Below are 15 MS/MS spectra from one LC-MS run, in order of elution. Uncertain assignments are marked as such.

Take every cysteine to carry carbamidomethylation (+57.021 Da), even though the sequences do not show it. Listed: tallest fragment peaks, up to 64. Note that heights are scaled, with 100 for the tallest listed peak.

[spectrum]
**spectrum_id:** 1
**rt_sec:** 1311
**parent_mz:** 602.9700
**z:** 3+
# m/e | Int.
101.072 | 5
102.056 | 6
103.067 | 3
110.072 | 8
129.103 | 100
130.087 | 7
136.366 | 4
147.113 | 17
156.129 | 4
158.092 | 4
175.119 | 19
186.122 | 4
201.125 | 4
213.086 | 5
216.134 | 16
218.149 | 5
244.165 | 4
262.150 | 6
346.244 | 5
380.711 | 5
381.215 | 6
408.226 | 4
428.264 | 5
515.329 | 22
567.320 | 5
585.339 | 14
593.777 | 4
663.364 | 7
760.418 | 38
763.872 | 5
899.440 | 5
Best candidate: SKGPATVEEM[Oxidation]PSETKAK with an M+1 precursor
Posterior probability: 0.90
Share of listed intensity explained: 64%
Source protein: PDZ domain-containing protein GIPC2 (GIPC2, Q8TF65)
Protein positions: 229-245
Organism: Homo sapiens
Measured neutral mass: 1805.888 Da (M+1 peak)
Ion assignments:
- imm E, 102.056
- y1-H2O, 129.103
- y1-NH3, 130.087
- y1, 147.113
- y2-NH3, 201.125
- b2, 216.134
- y2, 218.149
- y3, 346.244
- y7++, 380.711
- y7++ M+1, 381.215
- y6, 663.364
- y7, 760.418
- b9, 899.440

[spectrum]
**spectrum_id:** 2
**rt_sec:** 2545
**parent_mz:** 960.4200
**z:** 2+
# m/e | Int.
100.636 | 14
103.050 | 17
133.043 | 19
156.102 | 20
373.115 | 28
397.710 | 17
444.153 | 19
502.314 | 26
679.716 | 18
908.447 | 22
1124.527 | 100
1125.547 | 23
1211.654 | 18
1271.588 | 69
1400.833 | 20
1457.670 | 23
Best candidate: ETCAWFTDNYEQARK with an M+1 precursor
Posterior probability: 0.90
Share of listed intensity explained: 68%
Source protein: GDP-L-fucose synthase (GFUS, Q13630)
Protein positions: 307-321
Organism: Homo sapiens
Measured neutral mass: 1918.825 Da (M+1 peak)
Ion assignments:
- imm C(cam), 133.043
- b3-H2O, 373.115
- b4-H2O, 444.153
- y4, 502.314
- y7, 908.447
- y9, 1124.527
- y10, 1271.588
- y11, 1457.670

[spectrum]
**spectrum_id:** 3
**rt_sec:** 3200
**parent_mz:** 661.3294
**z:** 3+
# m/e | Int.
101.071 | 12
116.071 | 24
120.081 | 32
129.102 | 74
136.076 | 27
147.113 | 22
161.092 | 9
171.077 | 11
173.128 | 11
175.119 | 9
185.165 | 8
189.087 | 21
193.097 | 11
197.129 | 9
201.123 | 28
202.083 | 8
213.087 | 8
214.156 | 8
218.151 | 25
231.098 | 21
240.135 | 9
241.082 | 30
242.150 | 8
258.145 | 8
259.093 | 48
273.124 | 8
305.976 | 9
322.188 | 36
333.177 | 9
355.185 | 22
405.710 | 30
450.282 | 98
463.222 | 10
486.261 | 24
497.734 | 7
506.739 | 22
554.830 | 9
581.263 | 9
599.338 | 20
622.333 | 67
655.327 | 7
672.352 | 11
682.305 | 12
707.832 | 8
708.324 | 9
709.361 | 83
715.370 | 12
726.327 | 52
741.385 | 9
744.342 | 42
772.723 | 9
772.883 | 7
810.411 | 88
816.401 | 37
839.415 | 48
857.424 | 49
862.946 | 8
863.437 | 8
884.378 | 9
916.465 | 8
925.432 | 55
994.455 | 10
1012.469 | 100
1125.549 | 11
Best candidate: [Acetyl]-TDLEKDIISDTSGDFRK
Posterior probability: 0.90
Share of listed intensity explained: 75%
Measured neutral mass: 1980.966 Da
Ion assignments:
- a1, 116.071
- imm F, 120.081
- y1-H2O, 129.102
- y1, 147.113
- int(TS-CO), 161.092
- int(TS-H2O), 171.077
- int(IS-CO), 173.128
- int(TS), 189.087
- int(IS), 201.123
- a2, 231.098
- int(EK-H2O), 240.135
- b2-H2O, 241.082
- int(EK), 258.145
- b2, 259.093
- y6++, 355.185
- y7++, 405.710
- y3, 450.282
- y8++, 463.222
- y9-H2O++, 497.734
- y9++, 506.739
- y5, 622.333
- parent-H2O+++, 655.327
- y6, 709.361
- b6-H2O, 726.327
- y13++, 741.385
- b6, 744.342
- y7, 810.411
- b7-H2O, 839.415
- b7, 857.424
- y8, 925.432
- y9-H2O, 994.455
- y9, 1012.469
- y10, 1125.549

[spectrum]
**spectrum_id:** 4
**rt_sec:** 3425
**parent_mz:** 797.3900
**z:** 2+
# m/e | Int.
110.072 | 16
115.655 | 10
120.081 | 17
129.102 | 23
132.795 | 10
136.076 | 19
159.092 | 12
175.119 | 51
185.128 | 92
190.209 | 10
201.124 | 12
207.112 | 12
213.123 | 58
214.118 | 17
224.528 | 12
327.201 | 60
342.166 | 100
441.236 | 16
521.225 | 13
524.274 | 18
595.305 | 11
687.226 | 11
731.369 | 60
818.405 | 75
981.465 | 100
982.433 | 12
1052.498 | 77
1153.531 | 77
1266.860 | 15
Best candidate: [Acetyl]-GLEVTAYSPLGSSDR
Posterior probability: 0.85
Share of listed intensity explained: 77%
Source protein: Aldo-keto reductase family 1 member A1 (AKR1A1, P14550)
Protein positions: 204-218
Organism: Homo sapiens
Measured neutral mass: 1592.765 Da
Ion assignments:
- imm Y, 136.076
- y1, 175.119
- a2, 185.128
- int(VT), 201.124
- b2, 213.123
- b3, 342.166
- b4, 441.236
- y5, 521.225
- b5-H2O, 524.274
- b6-H2O, 595.305
- y7, 731.369
- y8, 818.405
- y9, 981.465
- y10, 1052.498
- y11, 1153.531

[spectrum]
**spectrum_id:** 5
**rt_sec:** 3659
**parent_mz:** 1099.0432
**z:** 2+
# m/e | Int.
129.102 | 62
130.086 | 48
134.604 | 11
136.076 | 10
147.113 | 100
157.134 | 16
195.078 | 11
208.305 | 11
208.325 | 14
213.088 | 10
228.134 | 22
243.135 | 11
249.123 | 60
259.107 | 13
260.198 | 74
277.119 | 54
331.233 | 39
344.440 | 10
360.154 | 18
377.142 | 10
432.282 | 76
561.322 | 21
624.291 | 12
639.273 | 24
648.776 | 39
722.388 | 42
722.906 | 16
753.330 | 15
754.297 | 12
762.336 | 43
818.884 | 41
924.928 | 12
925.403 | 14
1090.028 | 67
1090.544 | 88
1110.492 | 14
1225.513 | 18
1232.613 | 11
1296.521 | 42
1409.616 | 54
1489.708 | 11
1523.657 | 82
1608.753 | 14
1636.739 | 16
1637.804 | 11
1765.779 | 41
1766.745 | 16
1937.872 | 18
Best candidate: [Acetyl]-AYTNFDAERDALNIETAIK
Posterior probability: 0.75
Measured neutral mass: 2196.072 Da
Ion assignments:
- y1-H2O, 129.102
- y1-NH3, 130.086
- imm Y, 136.076
- y1, 147.113
- int(LN), 228.134
- int(IE), 243.135
- a2, 249.123
- b2-H2O, 259.107
- y2, 260.198
- b2, 277.119
- y3, 331.233
- b3-H2O, 360.154
- int(NFD), 377.142
- y4, 432.282
- y5, 561.322
- b5, 639.273
- b11++, 648.776
- y13++, 722.388
- b13-H2O++, 753.330
- b6, 754.297
- b13++, 762.336
- b14++, 818.884
- b16-H2O++, 924.928
- b16-NH3++, 925.403
- parent-H2O++, 1090.028
- parent-NH3++, 1090.544
- b9, 1110.492
- b10, 1225.513
- b12, 1409.616
- b13, 1523.657
- a14, 1608.753
- b14, 1636.739
- b15, 1765.779
- b17, 1937.872

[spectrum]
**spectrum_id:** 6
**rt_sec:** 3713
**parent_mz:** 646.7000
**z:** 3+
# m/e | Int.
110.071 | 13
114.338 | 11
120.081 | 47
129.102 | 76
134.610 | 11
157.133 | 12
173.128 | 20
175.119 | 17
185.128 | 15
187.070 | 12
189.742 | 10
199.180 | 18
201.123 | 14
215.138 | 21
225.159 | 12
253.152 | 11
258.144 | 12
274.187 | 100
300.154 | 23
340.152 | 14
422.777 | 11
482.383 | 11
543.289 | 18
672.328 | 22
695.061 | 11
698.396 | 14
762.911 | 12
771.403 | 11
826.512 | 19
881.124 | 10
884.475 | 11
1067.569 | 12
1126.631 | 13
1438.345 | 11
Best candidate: ADLLEAQALKLVEGPDVR with an M+1 precursor
Posterior probability: 0.99
Share of listed intensity explained: 37%
Source protein: Malonyl-CoA decarboxylase, mitochondrial (MLYCD, O95822)
Protein positions: 159-176
Organism: Homo sapiens
Measured neutral mass: 1937.078 Da (M+1 peak)
Ion assignments:
- y1, 175.119
- b2, 187.070
- y2, 274.187
- b3, 300.154
- y5, 543.289
- y6, 672.328
- y13++, 698.396
- y14++, 762.911
- y7, 771.403
- y8, 884.475

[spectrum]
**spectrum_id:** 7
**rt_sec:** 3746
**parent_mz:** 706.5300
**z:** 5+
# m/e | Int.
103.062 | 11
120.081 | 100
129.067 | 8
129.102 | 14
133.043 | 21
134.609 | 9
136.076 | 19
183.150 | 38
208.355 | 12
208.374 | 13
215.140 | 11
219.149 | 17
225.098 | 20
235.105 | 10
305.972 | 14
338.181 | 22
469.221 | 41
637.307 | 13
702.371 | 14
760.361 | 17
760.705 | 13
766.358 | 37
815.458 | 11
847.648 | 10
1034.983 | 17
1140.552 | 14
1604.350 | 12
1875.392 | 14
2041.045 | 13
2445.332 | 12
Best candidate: SHIMPAEFSSCPLNSDEEVNKWLHFYEMK with an M+3 precursor
Posterior probability: 0.80
Also possible: SHIMPAEFSSCPLNSDEEVN[Deamidated]KWLHFYEMK with an M+2 precursor 0.05; SHIMPAEFSSCPLN[Deamidated]SDEEVNKWLHFYEMK with an M+2 precursor 0.05
Deamidation and a 13C precursor both add about 1 Da.
Source protein: Ester hydrolase C11orf54 (C11orf54, Q9H0W9)
Protein positions: 216-244
Organism: Homo sapiens
Measured neutral mass: 3527.614 Da (M+3 peak)
Ion assignments, taking the likeliest candidate:
- imm F, 120.081
- y1-H2O, 129.102
- imm C(cam), 133.043
- imm Y, 136.076
- b2, 225.098
- int(FS), 235.105
- b3, 338.181
- b4, 469.221
- b6, 637.307
- y18+++, 760.361
- b7, 766.358
- y16++, 1034.983

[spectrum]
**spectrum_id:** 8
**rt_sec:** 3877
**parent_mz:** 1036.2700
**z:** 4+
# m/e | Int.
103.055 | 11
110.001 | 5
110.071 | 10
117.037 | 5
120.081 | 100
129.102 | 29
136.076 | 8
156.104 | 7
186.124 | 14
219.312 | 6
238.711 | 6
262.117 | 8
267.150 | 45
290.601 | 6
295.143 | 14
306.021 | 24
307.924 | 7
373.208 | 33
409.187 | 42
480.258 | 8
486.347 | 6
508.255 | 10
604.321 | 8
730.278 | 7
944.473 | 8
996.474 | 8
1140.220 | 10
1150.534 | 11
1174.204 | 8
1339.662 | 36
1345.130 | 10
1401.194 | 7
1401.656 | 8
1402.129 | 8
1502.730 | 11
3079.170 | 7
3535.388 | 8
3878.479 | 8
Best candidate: FFNVLTTNTDGKIEFISTMEGYKYPVYGVQWHPEK with an M+3 precursor
Posterior probability: 0.55
Also possible: FFNVLTTN[Deamidated]TDGKIEFISTMEGYKYPVYGVQWHPEK with an M+2 precursor 0.05
Deamidation and a 13C precursor both add about 1 Da.
Measured neutral mass: 4141.051 Da (M+3 peak)
Ion assignments, taking the likeliest candidate:
- imm H, 110.071
- imm F, 120.081
- y1-H2O, 129.102
- imm Y, 136.076
- int(GK), 186.124
- int(FN), 262.117
- a2, 267.150
- b2, 295.143
- y3, 373.208
- b3, 409.187
- a4, 480.258
- b4, 508.255
- y23++, 1401.194
- y12, 1502.730

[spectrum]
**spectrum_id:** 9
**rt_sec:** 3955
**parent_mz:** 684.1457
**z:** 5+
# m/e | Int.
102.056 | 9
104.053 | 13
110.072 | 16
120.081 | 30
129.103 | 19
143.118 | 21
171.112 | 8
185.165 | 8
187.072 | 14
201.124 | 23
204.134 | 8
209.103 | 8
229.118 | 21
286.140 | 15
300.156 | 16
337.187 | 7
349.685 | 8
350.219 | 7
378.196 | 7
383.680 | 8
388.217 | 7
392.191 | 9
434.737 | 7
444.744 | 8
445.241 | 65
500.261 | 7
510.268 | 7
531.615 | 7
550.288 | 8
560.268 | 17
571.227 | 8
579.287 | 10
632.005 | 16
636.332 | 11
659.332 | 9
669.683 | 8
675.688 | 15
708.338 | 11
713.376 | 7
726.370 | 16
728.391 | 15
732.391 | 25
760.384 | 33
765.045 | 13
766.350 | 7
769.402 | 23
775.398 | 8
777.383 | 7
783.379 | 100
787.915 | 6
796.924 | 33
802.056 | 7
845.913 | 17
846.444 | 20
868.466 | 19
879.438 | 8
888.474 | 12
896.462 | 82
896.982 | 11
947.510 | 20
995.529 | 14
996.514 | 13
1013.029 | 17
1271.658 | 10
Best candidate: VIHDNFGIVEGLMTTVHAITAT[Phospho]QKTVDGPSGK
Posterior probability: 0.75
Also possible: VIHDNFGIVEGLMTTVHAIT[Phospho]ATQKTVDGPSGK 0.25
Same sequence; the site is what is uncertain.
Source protein: Glyceraldehyde-3-phosphate dehydrogenase (GAPDH, P04406)
Protein positions: 163-194
Organism: Homo sapiens
Measured neutral mass: 3415.692 Da
Ion assignments, taking the likeliest candidate:
- imm E, 102.056
- imm M, 104.053
- imm H, 110.072
- imm F, 120.081
- y1-H2O, 129.103
- int(GI-CO), 143.118
- int(GI), 171.112
- a2, 185.165
- int(EG), 187.072
- int(TV), 201.124
- y2, 204.134
- int(HA), 209.103
- int(VE), 229.118
- int(VEG), 286.140
- int(EGL), 300.156
- b3, 350.219
- b7-NH3++, 383.680
- y4, 388.217
- b7++, 392.191
- y9++, 444.744
- y5, 445.241
- y10-NH3++, 500.261
- y11-H3PO4++, 550.288
- y6, 560.268
- b5, 579.287
- y13-H3PO4++, 636.332
- y7, 659.332
- y20+++, 708.338
- y15-H3PO4++, 728.391
- y8, 760.384
- y22+++, 765.045
- b7-NH3, 766.350
- y15++, 777.383
- b7, 783.379
- y16-H3PO4++, 796.924
- y16++, 845.913
- a8, 868.466
- b8-NH3, 879.438
- y9, 888.474
- b8, 896.462
- y18-H3PO4++, 896.982
- y19-H3PO4++, 947.510
- b9, 995.529
- y20-H3PO4++, 1013.029
- y13-H3PO4, 1271.658

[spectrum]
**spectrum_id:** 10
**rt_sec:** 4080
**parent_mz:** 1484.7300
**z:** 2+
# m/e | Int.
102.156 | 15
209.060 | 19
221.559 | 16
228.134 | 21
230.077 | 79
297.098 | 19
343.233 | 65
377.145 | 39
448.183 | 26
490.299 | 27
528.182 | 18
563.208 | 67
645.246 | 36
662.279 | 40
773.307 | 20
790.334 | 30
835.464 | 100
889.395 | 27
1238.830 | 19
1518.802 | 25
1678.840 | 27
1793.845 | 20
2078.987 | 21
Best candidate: DNFADVQVSVVDCPDLTKEPFTFPVK with an M+1 precursor
Posterior probability: 0.99
Share of listed intensity explained: 84%
Source protein: Ester hydrolase C11orf54 (C11orf54, Q9H0W9)
Protein positions: 26-51
Organism: Homo sapiens
Measured neutral mass: 2967.445 Da (M+1 peak)
Ion assignments:
- int(VQ), 228.134
- b2, 230.077
- y3, 343.233
- b3, 377.145
- b4, 448.183
- y4, 490.299
- b5, 563.208
- b6-NH3, 645.246
- b6, 662.279
- b7-NH3, 773.307
- b7, 790.334
- y7, 835.464
- b8, 889.395
- y13, 1518.802
- y14, 1678.840
- y15, 1793.845

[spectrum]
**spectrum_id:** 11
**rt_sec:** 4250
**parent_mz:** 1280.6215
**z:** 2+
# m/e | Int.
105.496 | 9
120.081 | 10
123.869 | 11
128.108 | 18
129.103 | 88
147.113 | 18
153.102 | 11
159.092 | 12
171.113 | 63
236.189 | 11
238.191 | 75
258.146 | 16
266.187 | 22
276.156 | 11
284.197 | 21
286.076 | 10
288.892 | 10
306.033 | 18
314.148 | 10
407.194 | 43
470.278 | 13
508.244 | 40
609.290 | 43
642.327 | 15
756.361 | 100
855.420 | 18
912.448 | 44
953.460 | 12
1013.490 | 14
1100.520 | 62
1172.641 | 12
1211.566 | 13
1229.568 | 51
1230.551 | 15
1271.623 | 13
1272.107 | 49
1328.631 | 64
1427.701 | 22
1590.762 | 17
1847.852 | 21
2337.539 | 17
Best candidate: IK[Acetyl]WGDAGAEYVVESTGVFTTMEK
Posterior probability: 0.75
Also possible: [Acetyl]-IKWGDAGAEYVVESTGVFTTMEK 0.15
Same sequence; the site is what is uncertain.
Source protein: Glyceraldehyde-3-phosphate dehydrogenase (GAPDH, P04406)
Protein positions: 85-107
Organism: Homo sapiens
Measured neutral mass: 2559.228 Da
Ion assignments, taking the likeliest candidate:
- imm F, 120.081
- y1-H2O, 129.103
- y1, 147.113
- imm W, 159.092
- y2-H2O, 258.146
- b2-H2O, 266.187
- y2, 276.156
- b2, 284.197
- y3, 407.194
- b3, 470.278
- y4, 508.244
- y5, 609.290
- b5, 642.327
- y6, 756.361
- y7, 855.420
- y8, 912.448
- y9, 1013.490
- y10, 1100.520
- y11-H2O, 1211.566
- y11, 1229.568
- parent-H2O++, 1271.623
- parent-NH3++, 1272.107
- y12, 1328.631
- y13, 1427.701
- y14, 1590.762
- y17, 1847.852

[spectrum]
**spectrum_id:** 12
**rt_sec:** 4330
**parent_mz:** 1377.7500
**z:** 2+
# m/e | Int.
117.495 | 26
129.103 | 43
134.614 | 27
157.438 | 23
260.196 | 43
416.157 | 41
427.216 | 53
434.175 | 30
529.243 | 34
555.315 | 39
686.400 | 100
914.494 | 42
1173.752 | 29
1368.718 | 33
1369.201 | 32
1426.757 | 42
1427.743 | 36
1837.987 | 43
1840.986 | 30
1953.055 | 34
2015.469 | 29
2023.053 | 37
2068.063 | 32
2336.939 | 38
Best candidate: NTMSLLAANNLLAGLRGEPMPSELKL with an M+1 precursor
Posterior probability: 0.60
Measured neutral mass: 2753.485 Da (M+1 peak)
Ion assignments:
- y2, 260.196
- b4-H2O, 416.157
- int(PSEL), 427.216
- b4, 434.175
- b5-H2O, 529.243
- y6, 686.400
- y8, 914.494
- parent-NH3++, 1368.718
- y13, 1426.757
- y17, 1837.987
- y19, 2023.053
- b20, 2068.063

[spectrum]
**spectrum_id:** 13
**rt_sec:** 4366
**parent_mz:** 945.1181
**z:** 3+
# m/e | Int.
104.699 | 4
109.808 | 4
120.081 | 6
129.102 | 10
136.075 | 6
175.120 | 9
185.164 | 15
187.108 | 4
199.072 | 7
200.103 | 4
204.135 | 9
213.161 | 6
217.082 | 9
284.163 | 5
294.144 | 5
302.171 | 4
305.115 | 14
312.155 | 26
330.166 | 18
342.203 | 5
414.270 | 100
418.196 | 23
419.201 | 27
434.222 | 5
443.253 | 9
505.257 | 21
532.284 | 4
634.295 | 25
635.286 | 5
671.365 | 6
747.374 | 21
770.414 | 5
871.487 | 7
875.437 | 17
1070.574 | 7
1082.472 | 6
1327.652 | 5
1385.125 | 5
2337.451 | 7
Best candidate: [Acetyl]-SSILLDVKPWDDETDMAQLEACVR
Posterior probability: 0.40
Measured neutral mass: 2832.332 Da
Ion assignments:
- y1, 175.120
- b2-H2O, 199.072
- b2, 217.082
- a3, 302.171
- b3-H2O, 312.155
- b3, 330.166
- int(LLD), 342.203
- y3, 434.222
- b4, 443.253
- y4, 505.257
- y5, 634.295
- b6, 671.365
- y6, 747.374
- y7, 875.437

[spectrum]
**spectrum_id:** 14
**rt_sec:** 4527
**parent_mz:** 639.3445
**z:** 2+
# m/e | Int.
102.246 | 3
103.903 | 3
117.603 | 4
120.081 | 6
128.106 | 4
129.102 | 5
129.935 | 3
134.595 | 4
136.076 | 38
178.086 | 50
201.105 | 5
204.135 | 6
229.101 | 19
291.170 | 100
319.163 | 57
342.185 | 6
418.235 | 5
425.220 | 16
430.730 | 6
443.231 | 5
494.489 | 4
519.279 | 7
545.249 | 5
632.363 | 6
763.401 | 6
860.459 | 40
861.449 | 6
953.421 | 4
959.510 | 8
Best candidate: [Acetyl]-YIVPMLTVDGK
Posterior probability: 0.85
Share of listed intensity explained: 83%
Source protein: Aldo-keto reductase family 1 member A1 (AKR1A1, P14550)
Protein positions: 298-308
Organism: Homo sapiens
Measured neutral mass: 1276.674 Da
Ion assignments:
- y1-H2O, 129.102
- imm Y, 136.076
- a1, 178.086
- int(PM-CO), 201.105
- y2, 204.135
- int(PM), 229.101
- a2, 291.170
- b2, 319.163
- int(PML), 342.185
- b3, 418.235
- y8++, 430.730
- int(PMLT), 443.231
- y5, 519.279
- y6, 632.363
- y7, 763.401
- b7, 860.459

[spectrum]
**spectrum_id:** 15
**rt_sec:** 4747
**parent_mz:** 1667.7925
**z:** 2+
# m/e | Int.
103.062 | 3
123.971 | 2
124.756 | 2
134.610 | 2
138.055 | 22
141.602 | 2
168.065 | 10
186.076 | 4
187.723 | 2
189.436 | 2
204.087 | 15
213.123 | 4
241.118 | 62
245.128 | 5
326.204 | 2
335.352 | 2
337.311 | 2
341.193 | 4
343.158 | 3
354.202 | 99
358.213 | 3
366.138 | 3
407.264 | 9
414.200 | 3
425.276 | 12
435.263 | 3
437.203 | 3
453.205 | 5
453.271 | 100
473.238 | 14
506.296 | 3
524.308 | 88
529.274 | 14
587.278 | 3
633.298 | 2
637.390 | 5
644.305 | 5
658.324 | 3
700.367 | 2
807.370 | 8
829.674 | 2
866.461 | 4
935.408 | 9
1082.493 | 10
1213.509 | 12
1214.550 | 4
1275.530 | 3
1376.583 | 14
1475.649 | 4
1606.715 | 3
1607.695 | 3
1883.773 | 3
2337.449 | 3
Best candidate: [Delta:H(2)C(2)]-VDIVAINDPFIDLNYMVYMFQYDSTHGK
Posterior probability: 0.90
Share of listed intensity explained: 81%
Source protein: Glyceraldehyde-3-phosphate dehydrogenase (GAPDH, P04406)
Protein positions: 28-55
Organism: Homo sapiens
Measured neutral mass: 3333.570 Da
Ion assignments:
- a2, 213.123
- b2, 241.118
- int(PF), 245.128
- a3, 326.204
- y3, 341.193
- int(IND), 343.158
- b3, 354.202
- int(PFI), 358.213
- int(AIND), 414.200
- a4, 425.276
- b4-H2O, 435.263
- b4, 453.271
- int(DPFI), 473.238
- b5-H2O, 506.296
- b5, 524.308
- y5, 529.274
- b6, 637.390
- y6, 644.305
- int(PFIDLN), 700.367
- y7, 807.370
- b8, 866.461
- y8, 935.408
- y9, 1082.493
- y10, 1213.509
- y11, 1376.583
- y12, 1475.649
- y13, 1606.715
- y15, 1883.773

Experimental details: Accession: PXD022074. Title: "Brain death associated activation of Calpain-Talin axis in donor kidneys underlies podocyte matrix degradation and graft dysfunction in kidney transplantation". Source species: Homo sapiens. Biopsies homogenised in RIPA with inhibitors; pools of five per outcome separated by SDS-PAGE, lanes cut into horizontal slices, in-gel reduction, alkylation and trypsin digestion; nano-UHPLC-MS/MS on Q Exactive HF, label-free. Peptides were produced with trypsin as the protease. The instrument was Q Exactive HF.